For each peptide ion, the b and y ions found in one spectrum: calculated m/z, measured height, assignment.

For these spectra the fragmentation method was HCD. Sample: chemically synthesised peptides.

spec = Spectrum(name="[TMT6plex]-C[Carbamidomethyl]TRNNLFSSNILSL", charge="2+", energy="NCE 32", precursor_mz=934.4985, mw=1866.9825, peaks=[
    (132.102, 10, "y1"),
    (219.134, 70, "y2"),
    (390.201, 20, "b1"),
    (568.298, 40, "b7(2+)"),
    (611.814, 40, "b8(2+)"),
    (647.350, 10, "b3"),
    (655.330, 70, "b9(2+)"),
    (712.351, 1000, "b10(2+)"),
    (761.393, 10, "b4"),
    (768.893, 740, "b11(2+)"),
    (825.435, 530, "b12(2+)"),
    (868.951, 280, "b13(2+)"),
    (875.435, 10, "b5"),
    (880.477, 10, "y8"),
    (988.520, 20, "b6"),
    (1107.604, 10, "y10"),
    (1135.588, 20, "b7"),
    (1222.620, 10, "b8"),
    (1309.652, 10, "b9"),
    (1423.695, 30, "b10"),
    (1536.779, 10, "b11")
])

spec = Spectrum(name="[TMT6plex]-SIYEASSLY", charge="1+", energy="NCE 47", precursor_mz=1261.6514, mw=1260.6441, peaks=[
    (317.202, 1000, "b1"),
    (430.286, 350, "b2"),
    (593.350, 170, "b3"),
    (722.392, 130, "b4"),
    (793.429, 20, "b5")
])

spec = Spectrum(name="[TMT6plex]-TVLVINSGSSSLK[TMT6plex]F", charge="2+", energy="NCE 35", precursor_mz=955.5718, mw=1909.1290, peaks=[
    (331.218, 490, "b1"),
    (430.286, 700, "b2"),
    (523.344, 300, "y2"),
    (543.370, 1000, "b3"),
    (636.428, 120, "y3"),
    (642.439, 770, "b4"),
    (723.460, 100, "y4"),
    (755.523, 250, "b5"),
    (810.492, 80, "y5"),
    (869.566, 120, "b6"),
    (873.032, 140, "b13(2+)"),
    (897.524, 50, "y6"),
    (954.546, 170, "y7"),
    (1041.578, 180, "y8"),
    (1100.651, 30, "b9"),
    (1155.621, 310, "y9"),
    (1268.705, 220, "y10"),
    (1367.773, 120, "y11"),
    (1480.857, 80, "y12"),
    (1579.926, 40, "y13")
])

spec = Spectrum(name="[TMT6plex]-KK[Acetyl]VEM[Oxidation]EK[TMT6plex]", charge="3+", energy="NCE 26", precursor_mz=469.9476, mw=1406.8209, peaks=[
    (264.689, 450, "b2(2+)"),
    (314.223, 340, "b3(2+)"),
    (326.681, 280, "y3(2+)"),
    (376.276, 540, "y1"),
    (378.744, 230, "b4(2+)"),
    (391.202, 190, "y4(2+)"),
    (440.736, 160, "y5(2+)"),
    (452.262, 170, "b5(2+)"),
    (505.318, 730, "y2"),
    (516.784, 50, "b6(2+)"),
    (525.789, 20, "y6(2+)"),
    (528.371, 1000, "b2"),
    (627.439, 450, "b3"),
    (652.354, 480, "y3"),
    (756.482, 190, "b4"),
    (781.396, 340, "y4"),
    (880.465, 80, "y5")
])

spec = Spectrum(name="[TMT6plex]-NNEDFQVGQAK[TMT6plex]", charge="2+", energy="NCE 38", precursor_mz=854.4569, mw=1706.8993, peaks=[
    (344.213, 420, "b1"),
    (376.276, 700, "y1"),
    (430.264, 130, "y6(2+)"),
    (447.313, 480, "y2"),
    (458.256, 240, "b2"),
    (575.371, 160, "y3"),
    (587.299, 260, "b3"),
    (632.393, 780, "y4"),
    (702.326, 1000, "b4"),
    (731.461, 360, "y5"),
    (849.394, 250, "b5"),
    (859.520, 120, "y6"),
    (977.453, 370, "b6"),
    (1006.588, 180, "y7"),
    (1076.521, 120, "b7"),
    (1121.615, 70, "y8"),
    (1133.542, 50, "b8"),
    (1261.601, 60, "b9")
])

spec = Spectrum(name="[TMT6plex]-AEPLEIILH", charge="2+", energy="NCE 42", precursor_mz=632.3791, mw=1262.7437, peaks=[
    (156.077, 80, "y1"),
    (269.161, 460, "y2"),
    (301.207, 120, "b1"),
    (382.245, 40, "y3"),
    (430.250, 510, "b2"),
    (527.303, 130, "b3"),
    (640.387, 250, "b4"),
    (769.429, 1000, "b5"),
    (882.513, 270, "b6"),
    (995.597, 60, "b7")
])

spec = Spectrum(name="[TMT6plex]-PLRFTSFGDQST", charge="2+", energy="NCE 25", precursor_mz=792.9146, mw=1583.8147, peaks=[
    (207.098, 30, "y2"),
    (335.156, 30, "y3"),
    (440.307, 10, "b2"),
    (466.282, 10, "b6(2+)"),
    (507.205, 10, "y5"),
    (539.816, 20, "b7(2+)"),
    (568.327, 10, "b8(2+)"),
    (596.408, 20, "b3"),
    (625.840, 1000, "b9(2+)"),
    (654.273, 20, "y6"),
    (689.869, 280, "b10(2+)"),
    (733.385, 360, "b11(2+)"),
    (741.305, 20, "y7"),
    (743.477, 10, "b4"),
    (844.524, 20, "b5"),
    (931.556, 10, "b6"),
    (1078.625, 20, "b7"),
    (1250.673, 20, "b9"),
    (1378.732, 20, "b10")
])

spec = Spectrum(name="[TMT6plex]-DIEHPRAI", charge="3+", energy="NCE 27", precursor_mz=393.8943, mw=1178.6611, peaks=[
    (132.102, 10, "y1"),
    (228.650, 60, "y4(2+)"),
    (297.180, 120, "y5(2+)"),
    (345.197, 130, "b1"),
    (359.240, 20, "y3"),
    (361.701, 20, "y6(2+)"),
    (362.695, 260, "b4(2+)"),
    (418.243, 40, "y7(2+)"),
    (456.293, 1000, "y4"),
    (458.281, 190, "b2"),
    (489.272, 10, "b6(2+)"),
    (524.790, 20, "b7(2+)"),
    (587.324, 780, "b3"),
    (593.352, 100, "y5"),
    (724.383, 20, "b4")
])

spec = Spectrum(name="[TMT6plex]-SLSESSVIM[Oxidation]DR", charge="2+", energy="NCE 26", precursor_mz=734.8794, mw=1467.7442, peaks=[
    (175.119, 1000, "y1"),
    (290.146, 70, "y2"),
    (317.202, 320, "b1"),
    (430.286, 250, "b2"),
    (437.181, 40, "y3"),
    (517.318, 130, "b3"),
    (550.265, 40, "y4"),
    (646.361, 300, "b4"),
    (733.393, 90, "b5"),
    (820.425, 230, "b6"),
    (823.398, 200, "y7"),
    (919.493, 510, "b7"),
    (952.440, 70, "y8"),
    (1032.578, 390, "b8"),
    (1039.472, 210, "y9"),
    (1152.557, 120, "y10"),
    (1179.613, 70, "b9"),
    (1294.640, 520, "b10")
])

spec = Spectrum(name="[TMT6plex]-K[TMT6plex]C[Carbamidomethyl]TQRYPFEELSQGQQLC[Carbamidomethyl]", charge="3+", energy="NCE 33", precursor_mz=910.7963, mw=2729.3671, peaks=[
    (179.048, 1000, "y1"),
    (292.133, 460, "y2"),
    (294.218, 10, "b1(2+)"),
    (420.191, 70, "y3"),
    (488.786, 10, "b4(2+)"),
    (566.837, 110, "b5(2+)"),
    (587.428, 60, "b1"),
    (605.271, 20, "y5"),
    (648.368, 110, "b6(2+)"),
    (696.895, 10, "b7(2+)"),
    (770.429, 90, "b8(2+)"),
    (834.950, 200, "b9(2+)"),
    (899.472, 520, "b10(2+)"),
    (956.014, 350, "b11(2+)"),
    (999.530, 300, "b12(2+)"),
    (1063.559, 270, "b13(2+)"),
    (1092.070, 300, "b14(2+)"),
    (1156.099, 430, "b15(2+)"),
    (1220.128, 250, "b16(2+)"),
    (1276.670, 20, "b17(2+)"),
    (1295.729, 10, "b6")
])

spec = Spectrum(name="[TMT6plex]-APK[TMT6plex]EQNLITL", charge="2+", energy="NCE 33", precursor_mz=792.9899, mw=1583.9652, peaks=[
    (233.150, 50, "y2"),
    (301.207, 180, "b1"),
    (506.813, 60, "b5(2+)"),
    (563.835, 470, "b6(2+)"),
    (620.377, 1000, "b7(2+)"),
    (676.919, 800, "b8(2+)"),
    (727.443, 240, "b9(2+)"),
    (1126.662, 10, "b6"),
    (1239.746, 10, "b7"),
    (1284.772, 40, "y9")
])

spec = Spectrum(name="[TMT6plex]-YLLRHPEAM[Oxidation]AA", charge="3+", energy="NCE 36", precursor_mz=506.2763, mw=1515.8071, peaks=[
    (161.092, 110, "y2"),
    (308.127, 20, "y3"),
    (388.255, 140, "b4(2+)"),
    (393.234, 70, "b1"),
    (456.784, 350, "b5(2+)"),
    (505.311, 20, "b6(2+)"),
    (506.318, 80, "b2"),
    (569.832, 820, "b7(2+)"),
    (605.351, 1000, "b8(2+)"),
    (619.402, 40, "b3"),
    (678.868, 270, "b9(2+)"),
    (714.387, 20, "b10(2+)"),
    (775.503, 90, "b4"),
    (912.562, 30, "b5")
])

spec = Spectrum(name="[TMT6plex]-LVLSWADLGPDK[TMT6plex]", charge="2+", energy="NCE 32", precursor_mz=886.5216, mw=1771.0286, peaks=[
    (343.254, 620, "b1"),
    (376.276, 1000, "y1"),
    (442.323, 780, "b2"),
    (491.303, 20, "y2"),
    (555.407, 600, "b3"),
    (588.355, 370, "y3"),
    (642.439, 440, "b4"),
    (645.377, 640, "y4"),
    (758.461, 800, "y5"),
    (828.518, 180, "b5"),
    (873.488, 270, "y6"),
    (899.555, 190, "b6"),
    (944.525, 320, "y7"),
    (1014.582, 630, "b7"),
    (1127.666, 210, "b8"),
    (1130.604, 190, "y8"),
    (1184.688, 140, "b9"),
    (1217.636, 290, "y9"),
    (1330.720, 210, "y10"),
    (1396.767, 170, "b11"),
    (1429.789, 140, "y11")
])